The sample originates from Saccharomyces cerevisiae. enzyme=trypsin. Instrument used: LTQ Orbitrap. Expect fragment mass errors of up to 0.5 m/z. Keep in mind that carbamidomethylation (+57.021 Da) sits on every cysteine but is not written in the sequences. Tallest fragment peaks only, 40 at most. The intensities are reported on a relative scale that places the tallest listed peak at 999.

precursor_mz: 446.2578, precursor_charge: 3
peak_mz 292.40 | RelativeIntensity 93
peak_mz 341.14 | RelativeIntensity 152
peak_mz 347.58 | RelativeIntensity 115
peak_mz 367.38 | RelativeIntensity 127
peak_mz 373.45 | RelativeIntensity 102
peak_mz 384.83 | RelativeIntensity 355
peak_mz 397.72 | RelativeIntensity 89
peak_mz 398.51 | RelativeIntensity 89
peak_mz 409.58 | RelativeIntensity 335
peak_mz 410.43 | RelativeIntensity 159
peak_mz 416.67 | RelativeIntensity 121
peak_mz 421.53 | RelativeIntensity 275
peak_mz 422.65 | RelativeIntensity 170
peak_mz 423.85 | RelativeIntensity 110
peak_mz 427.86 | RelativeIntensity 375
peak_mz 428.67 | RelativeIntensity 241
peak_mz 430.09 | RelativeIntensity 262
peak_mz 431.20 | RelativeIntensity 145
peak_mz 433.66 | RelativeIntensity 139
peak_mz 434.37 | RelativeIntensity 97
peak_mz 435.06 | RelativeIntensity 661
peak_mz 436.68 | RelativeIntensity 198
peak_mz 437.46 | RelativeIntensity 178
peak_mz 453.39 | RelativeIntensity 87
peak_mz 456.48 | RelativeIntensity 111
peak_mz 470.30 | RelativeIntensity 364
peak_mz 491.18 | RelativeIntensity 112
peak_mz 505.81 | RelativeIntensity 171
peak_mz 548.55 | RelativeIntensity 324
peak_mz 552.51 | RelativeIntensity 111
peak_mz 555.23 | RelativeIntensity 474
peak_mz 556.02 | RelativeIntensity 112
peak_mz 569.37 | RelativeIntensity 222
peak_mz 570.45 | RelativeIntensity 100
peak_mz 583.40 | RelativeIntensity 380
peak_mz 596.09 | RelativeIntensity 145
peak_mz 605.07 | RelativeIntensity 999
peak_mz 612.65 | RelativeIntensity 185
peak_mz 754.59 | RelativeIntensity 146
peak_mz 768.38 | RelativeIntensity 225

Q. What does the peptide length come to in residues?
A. Peptide length = 12 residues.

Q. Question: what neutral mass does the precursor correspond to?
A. Using (m/z − 1.00728) × 3, the mass is 1335.752 Da.

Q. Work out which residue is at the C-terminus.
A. Lysine, written K.

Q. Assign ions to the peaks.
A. 292.40 -> y(5)++, 341.14 -> y(3)+, 384.83 -> y(7)++, 434.37 -> y(8)++ or b(8)++, 470.30 -> y(4)+ or b(4)+, 491.18 -> y(9)++, 548.55 -> y(10)++, 569.37 -> b(5)+, 570.45 -> b(5)+ iso1, 583.40 -> y(5)+, 596.09 -> b(11)++ or y(11)-H2O++, 605.07 -> y(11)++, 754.59 -> b(7)+, 768.38 -> y(7)+

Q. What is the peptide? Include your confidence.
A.
* KLDLVGQLEHGK: 99%

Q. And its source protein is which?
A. Enhancer of translation termination 1 (ETT1, Q08421), residues 185 to 196.